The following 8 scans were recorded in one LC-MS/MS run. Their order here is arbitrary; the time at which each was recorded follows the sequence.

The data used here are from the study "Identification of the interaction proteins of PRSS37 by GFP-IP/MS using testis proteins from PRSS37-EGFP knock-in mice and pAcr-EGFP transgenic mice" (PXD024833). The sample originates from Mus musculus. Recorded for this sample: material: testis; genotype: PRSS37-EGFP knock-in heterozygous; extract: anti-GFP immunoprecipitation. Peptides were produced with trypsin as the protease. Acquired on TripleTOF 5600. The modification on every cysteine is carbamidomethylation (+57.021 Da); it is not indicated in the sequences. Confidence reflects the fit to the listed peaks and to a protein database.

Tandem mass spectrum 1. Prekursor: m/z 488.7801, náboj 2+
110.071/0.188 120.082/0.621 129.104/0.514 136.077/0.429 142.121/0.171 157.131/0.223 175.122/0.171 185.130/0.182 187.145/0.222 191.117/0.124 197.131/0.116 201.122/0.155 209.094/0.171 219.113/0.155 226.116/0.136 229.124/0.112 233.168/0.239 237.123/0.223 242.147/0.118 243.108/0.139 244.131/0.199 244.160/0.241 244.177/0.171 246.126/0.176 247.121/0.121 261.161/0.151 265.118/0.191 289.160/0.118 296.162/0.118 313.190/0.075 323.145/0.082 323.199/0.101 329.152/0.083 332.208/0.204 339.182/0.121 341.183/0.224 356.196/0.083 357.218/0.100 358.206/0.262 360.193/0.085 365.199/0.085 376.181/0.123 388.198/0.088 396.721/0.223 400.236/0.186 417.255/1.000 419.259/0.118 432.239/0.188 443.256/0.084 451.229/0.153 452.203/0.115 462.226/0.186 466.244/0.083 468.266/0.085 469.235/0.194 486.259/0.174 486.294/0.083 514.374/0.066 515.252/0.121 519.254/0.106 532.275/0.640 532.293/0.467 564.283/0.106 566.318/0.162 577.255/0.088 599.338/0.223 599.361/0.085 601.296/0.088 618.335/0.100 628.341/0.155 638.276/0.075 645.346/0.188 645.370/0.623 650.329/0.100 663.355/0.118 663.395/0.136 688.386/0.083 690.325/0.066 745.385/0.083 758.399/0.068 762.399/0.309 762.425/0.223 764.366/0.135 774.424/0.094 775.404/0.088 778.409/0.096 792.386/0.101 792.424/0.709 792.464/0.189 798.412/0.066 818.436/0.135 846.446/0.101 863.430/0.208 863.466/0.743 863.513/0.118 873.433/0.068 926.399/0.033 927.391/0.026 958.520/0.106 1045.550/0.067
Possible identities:
1. IAFIDKNR	very high
Matched peaks:
Imm-F: 120.08
a2: 157.13
y1: 175.12
b2: 185.13
y2: 289.16
y6^2: 396.72
y3-NH3: 400.24
y3: 417.26
y7^2: 432.24
y4-NH3: 515.25
y4: 532.29
y5-NH3: 628.34
y5: 645.37
y6-H2O: 774.42
y6-NH3: 775.40
y6: 792.42
y7-NH3: 846.45
y7: 863.47
RT (min): 23.6

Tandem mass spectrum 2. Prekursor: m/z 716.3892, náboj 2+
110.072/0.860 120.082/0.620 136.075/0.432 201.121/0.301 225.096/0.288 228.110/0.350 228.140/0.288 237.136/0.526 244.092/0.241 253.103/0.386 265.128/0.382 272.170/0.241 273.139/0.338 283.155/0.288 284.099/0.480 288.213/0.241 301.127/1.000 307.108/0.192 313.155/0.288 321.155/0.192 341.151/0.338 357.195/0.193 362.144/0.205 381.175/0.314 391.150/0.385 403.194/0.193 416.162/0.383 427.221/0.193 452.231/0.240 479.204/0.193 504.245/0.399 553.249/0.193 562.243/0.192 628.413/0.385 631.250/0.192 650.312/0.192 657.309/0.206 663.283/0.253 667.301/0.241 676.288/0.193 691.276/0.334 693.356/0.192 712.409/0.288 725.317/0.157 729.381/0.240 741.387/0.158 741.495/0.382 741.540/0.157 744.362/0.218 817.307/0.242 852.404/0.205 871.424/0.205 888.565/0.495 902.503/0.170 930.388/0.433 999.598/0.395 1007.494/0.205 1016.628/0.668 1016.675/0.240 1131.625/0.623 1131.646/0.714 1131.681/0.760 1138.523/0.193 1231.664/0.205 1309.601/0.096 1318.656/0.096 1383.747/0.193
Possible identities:
1. YHDQFIINLIR	very high
Matched peaks:
Imm-H: 110.07
Imm-F: 120.08
Imm-Y: 136.08
a2: 273.14
b2: 301.13
b3: 416.16
int(DQFI): 504.25
y5: 628.41
a5: 663.28
b5: 691.28
y6: 741.50
y7: 888.57
y8-NH3: 999.60
y8: 1016.63
y9: 1131.65
RT (min): 59.5

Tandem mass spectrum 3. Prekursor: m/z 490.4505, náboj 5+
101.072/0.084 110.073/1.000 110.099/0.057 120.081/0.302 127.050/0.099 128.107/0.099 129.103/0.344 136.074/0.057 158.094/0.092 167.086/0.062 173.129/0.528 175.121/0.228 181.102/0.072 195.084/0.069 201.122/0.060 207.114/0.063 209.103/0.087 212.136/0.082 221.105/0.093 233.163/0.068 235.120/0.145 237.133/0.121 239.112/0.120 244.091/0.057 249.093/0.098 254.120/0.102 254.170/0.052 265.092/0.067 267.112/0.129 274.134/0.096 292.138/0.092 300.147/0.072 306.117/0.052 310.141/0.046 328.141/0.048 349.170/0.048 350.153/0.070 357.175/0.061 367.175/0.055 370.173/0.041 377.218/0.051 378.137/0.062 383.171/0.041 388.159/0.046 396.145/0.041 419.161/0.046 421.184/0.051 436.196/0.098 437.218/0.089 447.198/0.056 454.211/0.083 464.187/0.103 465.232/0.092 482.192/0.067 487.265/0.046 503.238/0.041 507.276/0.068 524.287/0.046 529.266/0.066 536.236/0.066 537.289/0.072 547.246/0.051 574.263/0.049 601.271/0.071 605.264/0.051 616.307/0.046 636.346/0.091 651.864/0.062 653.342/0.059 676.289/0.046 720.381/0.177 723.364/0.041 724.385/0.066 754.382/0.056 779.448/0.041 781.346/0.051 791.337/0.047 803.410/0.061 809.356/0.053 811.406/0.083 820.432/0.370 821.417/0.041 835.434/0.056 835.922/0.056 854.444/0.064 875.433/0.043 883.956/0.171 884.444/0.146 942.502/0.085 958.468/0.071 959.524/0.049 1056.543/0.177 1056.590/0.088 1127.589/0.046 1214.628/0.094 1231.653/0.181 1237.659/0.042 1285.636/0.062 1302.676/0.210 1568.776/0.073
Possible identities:
1. TVGDATHPTEHASAPRPSSQFVR	very high
Matched peaks:
Imm-Q: 101.07
Imm-H: 110.07
Imm-F: 120.08
y1-NH3: 158.09
a2: 173.13
y1: 175.12
b2: 201.12
int(HA): 209.10
int(TH-H2O): 221.11
int(HP): 235.12
int(TH): 239.11
int(GDA): 244.09
y9^2: 537.29
int(PSSQF): 547.25
y5: 636.35
y13^2: 720.38
y7-NH3: 803.41
y7: 820.43
y15^2: 835.43
y16-NH3^2: 875.43
y16^2: 883.96
y8-NH3: 959.52
y9-NH3: 1056.54
y10-NH3: 1127.59
y11-NH3: 1214.63
y11: 1231.65
y12: 1302.68
y14: 1568.78
RT (min): 23.1

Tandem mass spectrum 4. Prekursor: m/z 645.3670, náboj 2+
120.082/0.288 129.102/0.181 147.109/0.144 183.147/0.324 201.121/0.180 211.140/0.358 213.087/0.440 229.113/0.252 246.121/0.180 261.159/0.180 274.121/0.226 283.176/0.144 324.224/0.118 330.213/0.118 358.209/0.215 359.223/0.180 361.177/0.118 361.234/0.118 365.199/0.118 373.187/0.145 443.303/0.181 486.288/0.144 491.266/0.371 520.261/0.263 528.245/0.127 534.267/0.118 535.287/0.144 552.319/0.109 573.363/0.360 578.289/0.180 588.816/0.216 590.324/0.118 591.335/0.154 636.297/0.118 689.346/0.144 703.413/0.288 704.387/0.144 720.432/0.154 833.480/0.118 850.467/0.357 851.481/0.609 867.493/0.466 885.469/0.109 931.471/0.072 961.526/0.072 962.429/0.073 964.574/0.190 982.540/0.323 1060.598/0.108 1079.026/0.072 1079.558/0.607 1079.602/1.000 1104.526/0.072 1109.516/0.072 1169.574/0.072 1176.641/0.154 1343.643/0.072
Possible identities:
1. LPPDFFSVLVR	very high
Matched peaks:
Imm-F: 120.08
a2: 183.15
b2: 211.14
y5: 573.36
y10^2: 588.82
y6-NH3: 703.41
y6: 720.43
y7-NH3: 850.47
y7: 867.49
y8: 982.54
y9: 1079.60
y10: 1176.64
RT (min): 66.6

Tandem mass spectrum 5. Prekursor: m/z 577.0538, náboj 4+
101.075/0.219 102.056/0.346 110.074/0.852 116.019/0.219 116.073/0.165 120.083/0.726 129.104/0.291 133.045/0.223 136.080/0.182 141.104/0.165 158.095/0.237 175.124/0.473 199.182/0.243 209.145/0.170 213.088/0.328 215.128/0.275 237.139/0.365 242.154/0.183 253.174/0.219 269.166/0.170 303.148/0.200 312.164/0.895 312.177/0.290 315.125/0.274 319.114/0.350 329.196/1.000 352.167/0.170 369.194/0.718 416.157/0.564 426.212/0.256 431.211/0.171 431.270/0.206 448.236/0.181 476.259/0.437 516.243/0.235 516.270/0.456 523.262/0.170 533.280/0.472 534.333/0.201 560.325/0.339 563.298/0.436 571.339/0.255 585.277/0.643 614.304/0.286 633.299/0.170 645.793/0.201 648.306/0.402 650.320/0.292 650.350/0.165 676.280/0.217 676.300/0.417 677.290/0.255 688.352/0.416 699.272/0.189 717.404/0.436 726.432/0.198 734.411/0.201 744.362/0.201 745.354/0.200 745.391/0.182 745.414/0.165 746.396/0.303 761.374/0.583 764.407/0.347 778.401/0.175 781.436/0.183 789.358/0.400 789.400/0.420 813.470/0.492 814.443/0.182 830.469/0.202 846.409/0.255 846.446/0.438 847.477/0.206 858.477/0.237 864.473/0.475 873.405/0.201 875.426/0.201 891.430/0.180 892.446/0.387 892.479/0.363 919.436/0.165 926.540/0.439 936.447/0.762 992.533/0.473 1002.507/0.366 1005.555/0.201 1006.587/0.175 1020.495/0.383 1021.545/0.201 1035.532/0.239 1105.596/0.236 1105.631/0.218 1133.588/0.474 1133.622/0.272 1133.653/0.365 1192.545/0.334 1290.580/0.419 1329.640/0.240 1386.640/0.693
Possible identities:
1. IQYRPSLFQHVGTQSSFPGR	very high
Matched peaks:
Imm-F: 120.08
y1-NH3: 158.10
b2: 242.15
y3-NH3: 312.16
y3: 329.20
y8-H2O^2: 431.21
y4: 476.26
y5: 563.30
y6-NH3: 633.30
y6: 650.32
a6: 717.40
b6: 745.39
b13^2: 764.41
b7: 858.48
y9-NH3: 919.44
y9: 936.45
b8: 1005.56
y10: 1035.53
b9: 1133.62
RT (min): 44.4

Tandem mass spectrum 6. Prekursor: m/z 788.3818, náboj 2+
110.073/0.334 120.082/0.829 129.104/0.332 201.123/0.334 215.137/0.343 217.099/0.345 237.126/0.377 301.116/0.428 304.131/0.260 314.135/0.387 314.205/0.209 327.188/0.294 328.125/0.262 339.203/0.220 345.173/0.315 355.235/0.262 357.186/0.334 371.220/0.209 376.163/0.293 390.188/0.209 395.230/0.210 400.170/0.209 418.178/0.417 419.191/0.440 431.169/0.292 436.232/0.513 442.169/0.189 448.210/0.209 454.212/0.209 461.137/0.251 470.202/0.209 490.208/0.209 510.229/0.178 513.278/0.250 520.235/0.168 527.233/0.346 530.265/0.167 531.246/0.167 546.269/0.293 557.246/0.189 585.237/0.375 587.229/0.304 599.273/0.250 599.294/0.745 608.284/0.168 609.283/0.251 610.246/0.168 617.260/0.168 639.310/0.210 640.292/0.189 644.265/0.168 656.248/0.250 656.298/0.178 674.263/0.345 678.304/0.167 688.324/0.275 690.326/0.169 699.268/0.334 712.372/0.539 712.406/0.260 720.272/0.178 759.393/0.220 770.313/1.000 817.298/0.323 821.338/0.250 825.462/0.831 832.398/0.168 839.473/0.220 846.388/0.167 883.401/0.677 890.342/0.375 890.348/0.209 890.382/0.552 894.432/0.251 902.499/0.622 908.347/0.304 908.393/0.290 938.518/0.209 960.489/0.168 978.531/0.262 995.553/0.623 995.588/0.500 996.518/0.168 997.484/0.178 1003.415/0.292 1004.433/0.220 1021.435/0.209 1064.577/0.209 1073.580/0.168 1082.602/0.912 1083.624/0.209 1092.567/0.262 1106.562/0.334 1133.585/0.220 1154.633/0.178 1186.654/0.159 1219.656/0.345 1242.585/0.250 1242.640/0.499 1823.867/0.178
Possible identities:
1. DAFCSGLLIYNFR	very high
Matched peaks:
Imm-F: 120.08
int(CSGL): 418.18
y3: 436.23
y4: 599.29
y5: 712.37
y6: 825.46
b8-H2O: 846.39
y8-NH3: 978.53
y8: 995.55
y9-H2O: 1064.58
y9: 1082.60
y10: 1242.64
RT (min): 65.5

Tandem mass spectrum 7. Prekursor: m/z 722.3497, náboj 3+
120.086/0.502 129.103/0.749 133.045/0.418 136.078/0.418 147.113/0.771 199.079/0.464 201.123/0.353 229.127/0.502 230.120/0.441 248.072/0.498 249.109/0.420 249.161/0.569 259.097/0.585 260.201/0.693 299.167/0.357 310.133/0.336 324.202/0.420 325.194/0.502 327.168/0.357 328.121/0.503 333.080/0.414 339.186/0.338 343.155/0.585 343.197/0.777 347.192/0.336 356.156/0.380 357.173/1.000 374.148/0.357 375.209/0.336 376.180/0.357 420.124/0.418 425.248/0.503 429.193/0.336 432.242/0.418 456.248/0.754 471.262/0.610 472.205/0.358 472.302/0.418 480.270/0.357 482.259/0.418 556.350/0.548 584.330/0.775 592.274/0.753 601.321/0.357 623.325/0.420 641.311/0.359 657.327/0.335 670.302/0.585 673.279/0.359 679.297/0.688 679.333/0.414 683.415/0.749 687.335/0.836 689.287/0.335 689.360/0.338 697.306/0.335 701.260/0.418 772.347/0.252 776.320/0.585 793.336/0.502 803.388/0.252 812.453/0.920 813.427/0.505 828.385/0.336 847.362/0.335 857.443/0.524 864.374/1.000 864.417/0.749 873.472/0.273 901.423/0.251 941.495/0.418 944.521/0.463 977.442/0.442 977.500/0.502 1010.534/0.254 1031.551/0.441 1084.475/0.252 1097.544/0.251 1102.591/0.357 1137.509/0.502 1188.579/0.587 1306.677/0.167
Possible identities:
1. KVNELVEESCIANSCGDLK	very high
Matched peaks:
y1-H2O: 129.10
Imm-C(cam): 133.05
y1: 147.11
y2: 260.20
b3-H2O: 324.20
b3-NH3: 325.19
y4: 432.24
int(VNEL): 456.25
b4: 471.26
b5: 584.33
y5: 592.27
y6: 679.30
b6: 683.42
y7-NH3: 776.32
y7: 793.34
b7: 812.45
y8-NH3: 847.36
y8: 864.37
b8: 941.50
b9-H2O: 1010.53
y10: 1137.51
b10: 1188.58
RT (min): 39.9

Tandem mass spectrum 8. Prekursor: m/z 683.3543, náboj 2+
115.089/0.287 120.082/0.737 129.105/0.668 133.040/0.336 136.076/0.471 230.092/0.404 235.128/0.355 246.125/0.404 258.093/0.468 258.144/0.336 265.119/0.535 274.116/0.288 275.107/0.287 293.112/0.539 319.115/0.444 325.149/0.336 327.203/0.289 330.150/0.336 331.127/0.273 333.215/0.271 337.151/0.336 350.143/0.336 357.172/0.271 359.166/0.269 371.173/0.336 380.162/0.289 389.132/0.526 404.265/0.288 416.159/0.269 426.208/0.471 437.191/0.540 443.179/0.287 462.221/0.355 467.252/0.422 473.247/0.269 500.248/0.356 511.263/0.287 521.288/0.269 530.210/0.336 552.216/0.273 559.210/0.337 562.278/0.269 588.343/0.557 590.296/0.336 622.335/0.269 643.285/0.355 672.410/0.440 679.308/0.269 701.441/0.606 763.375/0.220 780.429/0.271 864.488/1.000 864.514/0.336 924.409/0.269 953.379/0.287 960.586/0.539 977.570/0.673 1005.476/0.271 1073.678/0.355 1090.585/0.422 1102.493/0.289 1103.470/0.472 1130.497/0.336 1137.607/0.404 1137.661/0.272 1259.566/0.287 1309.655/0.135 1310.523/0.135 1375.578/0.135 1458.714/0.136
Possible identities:
1. MPCLYLQTLAR	very high
Matched peaks:
Imm-Y: 136.08
b3: 389.13
y5: 588.34
y6: 701.44
y7: 864.49
y8: 977.57
y9: 1137.61
RT (min): 56.3